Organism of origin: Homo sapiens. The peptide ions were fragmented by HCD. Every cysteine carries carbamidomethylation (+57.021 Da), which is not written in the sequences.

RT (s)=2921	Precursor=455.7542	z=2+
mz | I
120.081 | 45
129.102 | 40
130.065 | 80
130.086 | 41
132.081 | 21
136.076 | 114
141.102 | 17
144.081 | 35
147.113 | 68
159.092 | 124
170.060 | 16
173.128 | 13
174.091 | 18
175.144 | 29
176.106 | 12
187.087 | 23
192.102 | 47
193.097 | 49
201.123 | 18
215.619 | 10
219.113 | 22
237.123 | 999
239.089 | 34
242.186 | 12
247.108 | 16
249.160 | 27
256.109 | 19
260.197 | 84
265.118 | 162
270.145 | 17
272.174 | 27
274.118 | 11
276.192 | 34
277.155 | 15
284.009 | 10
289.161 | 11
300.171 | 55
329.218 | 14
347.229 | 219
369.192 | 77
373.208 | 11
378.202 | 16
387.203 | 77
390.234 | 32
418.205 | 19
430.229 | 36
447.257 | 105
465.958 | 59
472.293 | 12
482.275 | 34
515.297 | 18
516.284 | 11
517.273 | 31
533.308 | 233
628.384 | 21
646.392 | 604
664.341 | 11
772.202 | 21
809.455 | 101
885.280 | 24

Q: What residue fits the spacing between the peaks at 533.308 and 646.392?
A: The gap equals 113.084 and corresponds to leucine or isoleucine (L/I), which has a residue mass of 113.084.

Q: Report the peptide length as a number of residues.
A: The peptide is 7 residues long.

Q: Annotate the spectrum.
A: 129.102: y1-18, 130.086: y1-17, 136.076: imm(Y), 147.113: y1, 159.092: imm(W), 173.128: int SL-28, 201.123: int SL, 237.123: a2, 242.186: y2-18, 247.108: b2-18, 249.160: int YL-28, 256.109: int WS-18, 260.197: y2, 265.118: b2, 272.174: int LW-28, 274.118: int WS, 277.155: int YL, 300.171: int LW, 329.218: y3-18, 347.229: y3, 369.192: int LWS-18, 378.202: b3, 387.203: int LWS, 515.297: y4-18, 516.284: y4-17, 533.308: y4, 628.384: y5-18, 646.392: y5, 809.455: y6

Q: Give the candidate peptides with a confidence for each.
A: TYLWSLK
Probability correct: 0.99

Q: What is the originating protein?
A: Dual specificity mitogen-activated protein kinase kinase 5 (MAP2K5, Q13163), residues 272 to 278.